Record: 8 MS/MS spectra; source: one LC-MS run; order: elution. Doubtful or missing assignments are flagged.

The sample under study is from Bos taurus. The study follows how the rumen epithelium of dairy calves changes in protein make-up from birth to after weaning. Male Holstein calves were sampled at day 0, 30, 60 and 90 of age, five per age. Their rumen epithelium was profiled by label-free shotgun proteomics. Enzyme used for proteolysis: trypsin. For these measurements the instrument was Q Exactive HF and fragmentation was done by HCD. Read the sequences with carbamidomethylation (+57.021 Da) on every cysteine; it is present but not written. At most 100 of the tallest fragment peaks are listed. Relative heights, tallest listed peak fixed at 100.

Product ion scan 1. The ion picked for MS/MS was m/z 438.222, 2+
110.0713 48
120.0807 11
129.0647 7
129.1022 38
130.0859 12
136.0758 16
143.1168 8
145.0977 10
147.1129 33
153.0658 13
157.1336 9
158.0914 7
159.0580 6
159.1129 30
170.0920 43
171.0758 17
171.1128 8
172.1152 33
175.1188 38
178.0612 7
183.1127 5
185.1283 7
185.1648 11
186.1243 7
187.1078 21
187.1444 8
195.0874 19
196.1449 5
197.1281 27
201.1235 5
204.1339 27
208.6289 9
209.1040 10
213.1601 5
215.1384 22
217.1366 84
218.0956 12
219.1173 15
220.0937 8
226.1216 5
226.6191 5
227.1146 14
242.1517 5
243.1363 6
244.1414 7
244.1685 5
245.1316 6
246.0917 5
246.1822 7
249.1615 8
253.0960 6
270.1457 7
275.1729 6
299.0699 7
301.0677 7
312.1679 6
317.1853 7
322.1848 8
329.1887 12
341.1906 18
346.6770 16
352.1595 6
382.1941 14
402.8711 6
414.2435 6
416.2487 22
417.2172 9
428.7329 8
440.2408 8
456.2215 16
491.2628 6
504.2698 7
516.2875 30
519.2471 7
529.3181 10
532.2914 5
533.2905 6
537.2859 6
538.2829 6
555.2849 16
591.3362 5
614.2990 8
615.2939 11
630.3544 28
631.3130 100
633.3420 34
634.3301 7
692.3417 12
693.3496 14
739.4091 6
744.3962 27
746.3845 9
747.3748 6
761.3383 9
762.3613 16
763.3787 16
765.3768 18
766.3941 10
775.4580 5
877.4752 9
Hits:
- MIDVQNR - fair
Labelled peaks:
158.0914  y1-NH3
175.1188  y1
217.1366  a2
245.1316  b2
417.2172  y3
516.2875  y4
631.3130  y5
744.3962  y6

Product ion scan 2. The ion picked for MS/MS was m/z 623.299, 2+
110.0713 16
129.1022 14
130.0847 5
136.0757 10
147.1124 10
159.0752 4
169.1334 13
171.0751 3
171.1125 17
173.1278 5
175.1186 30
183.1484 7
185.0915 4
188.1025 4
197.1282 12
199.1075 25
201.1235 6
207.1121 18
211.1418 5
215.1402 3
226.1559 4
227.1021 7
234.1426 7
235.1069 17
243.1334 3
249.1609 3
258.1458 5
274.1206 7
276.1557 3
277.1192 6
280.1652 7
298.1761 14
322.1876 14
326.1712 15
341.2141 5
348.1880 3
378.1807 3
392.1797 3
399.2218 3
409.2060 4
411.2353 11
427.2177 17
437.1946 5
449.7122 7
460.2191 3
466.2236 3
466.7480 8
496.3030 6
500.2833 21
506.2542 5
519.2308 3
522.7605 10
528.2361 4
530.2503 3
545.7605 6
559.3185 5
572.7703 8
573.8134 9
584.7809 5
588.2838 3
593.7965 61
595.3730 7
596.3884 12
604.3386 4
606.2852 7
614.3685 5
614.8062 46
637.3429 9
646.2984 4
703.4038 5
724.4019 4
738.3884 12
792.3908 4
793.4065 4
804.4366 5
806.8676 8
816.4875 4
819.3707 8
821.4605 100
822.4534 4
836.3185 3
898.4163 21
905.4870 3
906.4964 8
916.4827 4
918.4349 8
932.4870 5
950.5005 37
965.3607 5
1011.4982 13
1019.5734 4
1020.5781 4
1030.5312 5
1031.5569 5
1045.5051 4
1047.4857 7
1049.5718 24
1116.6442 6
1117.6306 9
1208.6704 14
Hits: not identified

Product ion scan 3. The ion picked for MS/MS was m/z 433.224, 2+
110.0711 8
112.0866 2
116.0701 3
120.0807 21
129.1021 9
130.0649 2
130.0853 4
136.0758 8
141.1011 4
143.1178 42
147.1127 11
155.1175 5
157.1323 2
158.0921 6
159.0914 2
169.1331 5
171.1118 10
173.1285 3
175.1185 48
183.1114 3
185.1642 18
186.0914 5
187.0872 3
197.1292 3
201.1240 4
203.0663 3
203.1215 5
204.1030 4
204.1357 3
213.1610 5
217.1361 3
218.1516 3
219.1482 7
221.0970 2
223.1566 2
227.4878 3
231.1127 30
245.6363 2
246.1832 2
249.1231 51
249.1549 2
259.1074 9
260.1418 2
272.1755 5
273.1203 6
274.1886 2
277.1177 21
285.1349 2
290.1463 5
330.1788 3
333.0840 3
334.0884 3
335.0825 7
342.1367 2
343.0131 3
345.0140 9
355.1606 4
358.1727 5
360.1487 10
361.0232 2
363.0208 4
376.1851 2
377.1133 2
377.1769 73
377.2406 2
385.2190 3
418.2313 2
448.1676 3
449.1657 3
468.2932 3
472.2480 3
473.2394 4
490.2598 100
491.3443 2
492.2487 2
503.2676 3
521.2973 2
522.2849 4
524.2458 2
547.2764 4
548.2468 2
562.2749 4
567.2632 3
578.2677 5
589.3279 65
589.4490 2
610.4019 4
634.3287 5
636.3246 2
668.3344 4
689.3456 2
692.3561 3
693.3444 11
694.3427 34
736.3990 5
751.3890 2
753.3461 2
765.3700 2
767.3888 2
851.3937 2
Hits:
- EFVISDR - good
Modifications: none
Calculated monoisotopic mass: 864.4341 Da
Protein: Coactosin-like protein (COTL1, Q2HJ57)
Order not shown by the fragments: none
Labelled peaks:
112.0866  R-NH3 immonium
120.0807  F immonium
158.0921  y1-NH3
173.1285  int(IS-CO)
175.1185  y1
183.1114  int(IS-H2O)
185.1642  int(VI-CO)
201.1240  int(IS)
203.0663  int(SD)
213.1610  int(VI)
245.6363  y4++
249.1231  a2
259.1074  b2-H2O
273.1203  y2-NH3
277.1177  b2
290.1463  y2
358.1727  b3-H2O
360.1487  y3-NH3
376.1851  b3
377.1769  y3
472.2480  y4-H2O
473.2394  y4-NH3
490.2598  y4
589.3279  y5
736.3990  y6

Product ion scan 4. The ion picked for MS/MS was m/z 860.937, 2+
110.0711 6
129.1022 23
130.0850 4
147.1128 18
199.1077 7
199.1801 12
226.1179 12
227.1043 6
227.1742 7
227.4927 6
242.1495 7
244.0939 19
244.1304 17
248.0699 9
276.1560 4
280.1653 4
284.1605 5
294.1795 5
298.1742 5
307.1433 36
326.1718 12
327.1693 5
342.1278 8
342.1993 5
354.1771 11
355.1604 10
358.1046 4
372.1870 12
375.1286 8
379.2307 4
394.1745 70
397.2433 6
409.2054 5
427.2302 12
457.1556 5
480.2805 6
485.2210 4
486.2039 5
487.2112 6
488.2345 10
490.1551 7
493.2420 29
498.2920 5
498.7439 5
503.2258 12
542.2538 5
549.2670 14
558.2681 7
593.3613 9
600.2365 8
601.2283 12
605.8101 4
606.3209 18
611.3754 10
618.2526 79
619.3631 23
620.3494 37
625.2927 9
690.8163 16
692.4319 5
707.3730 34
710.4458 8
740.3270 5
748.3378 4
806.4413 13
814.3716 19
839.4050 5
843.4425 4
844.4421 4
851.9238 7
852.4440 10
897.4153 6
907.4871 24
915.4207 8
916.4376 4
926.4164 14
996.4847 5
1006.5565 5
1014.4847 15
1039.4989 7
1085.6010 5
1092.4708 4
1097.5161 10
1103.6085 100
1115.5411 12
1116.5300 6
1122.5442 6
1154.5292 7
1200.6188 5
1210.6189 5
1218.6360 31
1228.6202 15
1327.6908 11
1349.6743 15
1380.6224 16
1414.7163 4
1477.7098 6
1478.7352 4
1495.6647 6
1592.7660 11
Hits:
- KDQMDPVTVTLVSCK - firm
Modifications: only the fixed ones
Calculated monoisotopic mass: 1719.8535 Da
Protein: Interleukin-1 (IL36A, A0AAA9TVE5)
Order not shown by the fragments: none
Labelled peaks:
129.1022  y1-H2O
130.0850  y1-NH3
147.1128  y1
226.1179  b2-H2O
227.1043  b2-NH3
244.0939  int(DQ)
244.1304  b2
248.0699  int(SC)
280.1653  int(PVT-H2O)
298.1742  int(PVT)
307.1433  y2
354.1771  b3-H2O
355.1604  b3-NH3
372.1870  b3
394.1745  y3
397.2433  int(PVTV)
485.2210  b4-H2O
486.2039  b4-NH3
490.1551  int(DQMD)
493.2420  y4
498.2920  int(PVTVT)
498.7439  b9-H2O++
503.2258  b4
549.2670  b10-H2O++
558.2681  b10++
600.2365  b5-H2O
601.2283  b5-NH3
605.8101  b11-H2O++
606.3209  y5
611.3754  int(PVTVTL)
618.2526  b5
707.3730  y6
806.4413  y7
814.3716  b7
851.9238  precursor-H2O++
897.4153  b8-H2O
907.4871  y8
915.4207  b8
996.4847  b9-H2O
1006.5565  y9
1014.4847  b9
1085.6010  y10-H2O
1097.5161  b10-H2O
1103.6085  y10
1115.5411  b10
1200.6188  y11-H2O
1210.6189  b11-H2O
1218.6360  y11
1228.6202  b11
1327.6908  b12
1349.6743  y12
1414.7163  b13
1592.7660  y14

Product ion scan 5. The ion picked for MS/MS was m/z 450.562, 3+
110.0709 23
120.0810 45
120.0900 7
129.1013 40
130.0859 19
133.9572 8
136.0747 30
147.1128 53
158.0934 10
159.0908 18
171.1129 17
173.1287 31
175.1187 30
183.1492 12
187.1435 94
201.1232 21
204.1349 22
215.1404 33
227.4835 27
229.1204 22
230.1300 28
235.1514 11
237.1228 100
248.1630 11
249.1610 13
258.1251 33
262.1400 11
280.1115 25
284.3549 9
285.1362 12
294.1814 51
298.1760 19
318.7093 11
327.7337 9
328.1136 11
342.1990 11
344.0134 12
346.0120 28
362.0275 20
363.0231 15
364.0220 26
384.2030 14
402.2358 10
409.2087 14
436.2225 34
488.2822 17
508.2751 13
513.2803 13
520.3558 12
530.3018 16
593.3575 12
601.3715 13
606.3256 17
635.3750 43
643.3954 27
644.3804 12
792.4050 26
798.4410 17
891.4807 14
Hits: no confident match

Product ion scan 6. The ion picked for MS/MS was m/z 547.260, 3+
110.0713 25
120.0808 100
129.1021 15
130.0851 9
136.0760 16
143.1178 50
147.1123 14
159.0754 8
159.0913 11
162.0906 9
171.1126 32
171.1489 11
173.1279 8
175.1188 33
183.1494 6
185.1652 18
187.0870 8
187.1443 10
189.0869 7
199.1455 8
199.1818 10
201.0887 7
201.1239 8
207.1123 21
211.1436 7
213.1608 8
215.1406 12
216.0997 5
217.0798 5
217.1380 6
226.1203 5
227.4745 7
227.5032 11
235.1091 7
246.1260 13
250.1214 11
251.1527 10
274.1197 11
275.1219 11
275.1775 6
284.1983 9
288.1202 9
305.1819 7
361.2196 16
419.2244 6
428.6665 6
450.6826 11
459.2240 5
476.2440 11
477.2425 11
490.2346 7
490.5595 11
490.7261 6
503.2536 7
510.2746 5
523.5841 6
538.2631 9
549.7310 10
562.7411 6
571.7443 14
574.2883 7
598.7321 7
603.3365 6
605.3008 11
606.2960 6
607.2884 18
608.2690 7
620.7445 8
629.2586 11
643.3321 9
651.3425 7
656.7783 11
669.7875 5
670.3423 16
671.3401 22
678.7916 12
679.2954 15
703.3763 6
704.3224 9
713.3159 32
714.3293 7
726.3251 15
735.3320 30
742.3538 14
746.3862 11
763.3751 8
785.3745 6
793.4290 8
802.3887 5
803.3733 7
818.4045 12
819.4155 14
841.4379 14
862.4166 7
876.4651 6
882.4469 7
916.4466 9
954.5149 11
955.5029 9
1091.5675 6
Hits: no peptide assigned
Seems to contain ions of: FSAELHLVHWNSAK [z=3] - y1 147.1123, b2 235.1091, y3 305.1819, y4 419.2244, y5 605.3008, y8 954.5149, y9 1091.5675

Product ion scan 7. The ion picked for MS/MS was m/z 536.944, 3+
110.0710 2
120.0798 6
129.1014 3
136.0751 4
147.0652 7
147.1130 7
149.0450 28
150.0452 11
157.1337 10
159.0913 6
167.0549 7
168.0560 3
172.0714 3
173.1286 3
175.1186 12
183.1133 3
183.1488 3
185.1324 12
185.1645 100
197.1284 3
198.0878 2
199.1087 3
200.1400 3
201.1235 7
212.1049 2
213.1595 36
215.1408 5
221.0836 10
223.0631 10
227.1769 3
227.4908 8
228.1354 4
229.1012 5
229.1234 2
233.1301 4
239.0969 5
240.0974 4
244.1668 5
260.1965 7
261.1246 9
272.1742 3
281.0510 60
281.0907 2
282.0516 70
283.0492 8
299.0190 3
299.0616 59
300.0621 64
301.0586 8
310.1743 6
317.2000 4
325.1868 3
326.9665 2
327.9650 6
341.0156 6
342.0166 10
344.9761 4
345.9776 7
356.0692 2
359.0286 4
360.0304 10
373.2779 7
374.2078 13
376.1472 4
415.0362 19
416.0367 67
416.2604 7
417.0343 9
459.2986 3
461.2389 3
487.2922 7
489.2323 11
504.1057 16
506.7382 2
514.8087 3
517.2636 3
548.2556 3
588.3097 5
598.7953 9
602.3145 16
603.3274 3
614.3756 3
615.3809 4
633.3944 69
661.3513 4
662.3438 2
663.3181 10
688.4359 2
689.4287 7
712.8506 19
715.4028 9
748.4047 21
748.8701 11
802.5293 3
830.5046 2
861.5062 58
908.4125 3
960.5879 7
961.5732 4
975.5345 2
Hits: not identified

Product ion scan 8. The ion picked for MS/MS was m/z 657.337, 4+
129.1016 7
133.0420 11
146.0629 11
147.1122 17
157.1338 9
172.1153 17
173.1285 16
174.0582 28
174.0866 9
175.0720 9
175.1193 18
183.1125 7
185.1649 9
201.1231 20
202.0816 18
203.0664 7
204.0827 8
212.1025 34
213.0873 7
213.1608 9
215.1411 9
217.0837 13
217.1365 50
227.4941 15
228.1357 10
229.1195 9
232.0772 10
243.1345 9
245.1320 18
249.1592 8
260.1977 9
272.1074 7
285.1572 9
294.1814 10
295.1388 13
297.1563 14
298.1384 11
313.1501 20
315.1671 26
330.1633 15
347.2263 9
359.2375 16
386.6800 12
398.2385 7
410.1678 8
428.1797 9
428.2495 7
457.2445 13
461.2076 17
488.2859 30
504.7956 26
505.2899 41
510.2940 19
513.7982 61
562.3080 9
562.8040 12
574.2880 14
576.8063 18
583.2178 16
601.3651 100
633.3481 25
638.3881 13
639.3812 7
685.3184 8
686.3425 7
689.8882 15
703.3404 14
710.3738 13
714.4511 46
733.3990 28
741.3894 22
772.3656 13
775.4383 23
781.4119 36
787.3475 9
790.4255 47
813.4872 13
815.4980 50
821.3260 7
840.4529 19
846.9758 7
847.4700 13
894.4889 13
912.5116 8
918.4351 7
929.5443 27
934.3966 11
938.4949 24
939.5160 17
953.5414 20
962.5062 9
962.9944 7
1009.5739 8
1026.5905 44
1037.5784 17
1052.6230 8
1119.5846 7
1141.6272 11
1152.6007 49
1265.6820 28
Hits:
- MLTDLECAINSLIDVYHKYSLK - firm
Modifications: only the fixed ones
Calculated monoisotopic mass: 2625.3182 Da
Order not shown by the fragments: M1-L2, T3-D4, C7-A8
Labelled peaks:
129.1016  y1-H2O
133.0420  C(cam) immonium
147.1122  y1
217.1365  a2
245.1320  b2
260.1977  y2
297.1563  int(INS-H2O)
315.1671  int(INS)
330.1633  int(LTD)
347.2263  y3
428.2495  int(INSL)
461.2076  b4
510.2940  y4
574.2880  b5
576.8063  y9++
633.3481  y10++
638.3881  y5
685.3184  b6-H2O
689.8882  y11++
703.3404  b6
733.3990  y12++
775.4383  y6
781.4119  y13-H2O++
790.4255  y13++
846.9758  y14++
847.4700  y14++ iso1
934.3966  b8
938.4949  y7
962.5062  y16++
1037.5784  y8
1152.6007  y9
1265.6820  y10